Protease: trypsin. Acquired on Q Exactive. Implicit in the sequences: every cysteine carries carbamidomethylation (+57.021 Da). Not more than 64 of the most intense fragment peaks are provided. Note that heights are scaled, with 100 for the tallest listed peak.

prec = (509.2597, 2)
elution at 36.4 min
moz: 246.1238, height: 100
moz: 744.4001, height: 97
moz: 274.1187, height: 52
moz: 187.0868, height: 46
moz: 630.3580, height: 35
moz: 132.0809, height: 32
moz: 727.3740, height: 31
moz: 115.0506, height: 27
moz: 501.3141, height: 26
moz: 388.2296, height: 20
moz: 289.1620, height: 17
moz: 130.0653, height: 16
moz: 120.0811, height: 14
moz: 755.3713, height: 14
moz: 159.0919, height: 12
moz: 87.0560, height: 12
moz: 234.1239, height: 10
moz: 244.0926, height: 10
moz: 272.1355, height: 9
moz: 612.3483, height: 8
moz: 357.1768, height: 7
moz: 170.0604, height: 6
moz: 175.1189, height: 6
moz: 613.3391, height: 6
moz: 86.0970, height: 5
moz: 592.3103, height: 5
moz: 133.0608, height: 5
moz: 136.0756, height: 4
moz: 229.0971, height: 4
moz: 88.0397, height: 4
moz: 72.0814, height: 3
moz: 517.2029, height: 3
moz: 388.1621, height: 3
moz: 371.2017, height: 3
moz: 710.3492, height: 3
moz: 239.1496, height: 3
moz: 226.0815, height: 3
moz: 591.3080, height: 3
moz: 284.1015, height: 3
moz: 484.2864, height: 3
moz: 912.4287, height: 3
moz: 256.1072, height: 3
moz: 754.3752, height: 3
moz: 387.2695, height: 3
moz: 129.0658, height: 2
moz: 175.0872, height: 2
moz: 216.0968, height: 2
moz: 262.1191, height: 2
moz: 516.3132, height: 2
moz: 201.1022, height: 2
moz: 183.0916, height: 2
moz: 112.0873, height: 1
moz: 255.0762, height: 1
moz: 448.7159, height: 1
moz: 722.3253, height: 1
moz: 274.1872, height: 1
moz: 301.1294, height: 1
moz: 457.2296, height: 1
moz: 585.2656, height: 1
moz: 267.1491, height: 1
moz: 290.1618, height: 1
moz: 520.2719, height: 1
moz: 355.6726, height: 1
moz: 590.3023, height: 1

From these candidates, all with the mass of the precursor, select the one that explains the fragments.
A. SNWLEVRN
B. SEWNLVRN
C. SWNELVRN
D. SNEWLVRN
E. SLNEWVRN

C (SWNELVRN). The b and y ions that match come to 5 for A, 5 for B, 9 for C, 5 for D and 3 for E.

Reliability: 99%
Marked peaks:
mz,ion
133.0608,y(1)
289.1620,y(2)
388.2296,y(3)
501.3141,y(4)
630.3580,y(5)
744.4001,y(6)
274.1187,b(2)
388.1621,b(3)
517.2029,b(4)
115.0506,y(1)-18
272.1355,y(2)-17
371.2017,y(3)-17
484.2864,y(4)-17
612.3483,y(5)-18
727.3740,y(6)-17
457.2296,y(7)-17(2+)
256.1072,b(2)-18
246.1238,a(2)
216.0968,int(NE-28)
226.0815,int(NE-18)
244.0926,int(NE)
301.1294,int(WN)
357.1768,int(NEL)
72.0814,imm V
86.0970,imm L/I
87.0560,imm N
112.0873,imm R-17
159.0919,imm W